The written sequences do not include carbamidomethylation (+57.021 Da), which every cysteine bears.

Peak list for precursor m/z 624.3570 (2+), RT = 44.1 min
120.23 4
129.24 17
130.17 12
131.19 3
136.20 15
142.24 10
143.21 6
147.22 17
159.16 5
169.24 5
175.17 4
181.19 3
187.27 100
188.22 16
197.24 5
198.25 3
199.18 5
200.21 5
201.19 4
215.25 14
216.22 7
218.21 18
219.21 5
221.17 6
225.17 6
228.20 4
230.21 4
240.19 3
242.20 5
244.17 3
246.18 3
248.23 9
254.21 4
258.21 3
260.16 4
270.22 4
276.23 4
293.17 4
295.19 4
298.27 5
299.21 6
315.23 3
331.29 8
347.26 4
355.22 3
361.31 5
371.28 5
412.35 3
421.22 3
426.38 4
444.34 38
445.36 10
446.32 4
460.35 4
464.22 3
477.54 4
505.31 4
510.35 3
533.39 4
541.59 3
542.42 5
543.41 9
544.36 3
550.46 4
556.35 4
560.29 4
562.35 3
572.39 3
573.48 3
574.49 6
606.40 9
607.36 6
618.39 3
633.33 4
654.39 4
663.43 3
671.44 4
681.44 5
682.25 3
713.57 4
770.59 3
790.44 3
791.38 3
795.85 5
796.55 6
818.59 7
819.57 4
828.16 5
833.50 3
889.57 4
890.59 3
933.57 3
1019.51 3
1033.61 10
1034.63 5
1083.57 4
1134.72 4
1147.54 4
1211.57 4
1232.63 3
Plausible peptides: {"ITGSAFQVPVTK": "high, 99%"}
PTMs: none
Calculated mass: 1246.6921 Da
Precursor error: +5.9 ppm
Share of listed intensity explained: 44%
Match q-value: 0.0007
Protein: Glyceraldehyde-3-phosphate dehydrogenase, putative (Tb09.211.1370, Q38E18)
Assignments:
m/z 120.23: F immonium
m/z 129.24: y1-H2O
m/z 147.22: y1
m/z 187.27: a2
m/z 197.24: b2-H2O
m/z 215.25: b2
m/z 230.21: y2-H2O
m/z 244.17: a3
m/z 248.23: y2
m/z 254.21: b3-H2O
m/z 331.29: a4
m/z 347.26: y3
m/z 412.35: b5-H2O
m/z 444.34: y4
m/z 543.41: y5
m/z 544.36: y5 M+1
m/z 654.39: y6-NH3
m/z 671.44: y6
m/z 818.59: y7
m/z 819.57: y7 M+1
m/z 889.57: y8
m/z 1033.61: y10
m/z 1034.63: y10 M+1
m/z 1083.57: b11-H2O
m/z 1134.72: y11

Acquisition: Species of origin: Trypanosoma brucei. Sample conditions: strain: procyclic form 29-13; material: mitochondrial extract; extract: streptavidin pulldown of biotinylated proteins; genotype: parental (no TurboID). The protease here was trypsin. Instrument: Orbitrap Fusion Lumos (fragmentation by HCD). Fragments were measured at unit resolution, so match them within 0.5 m/z.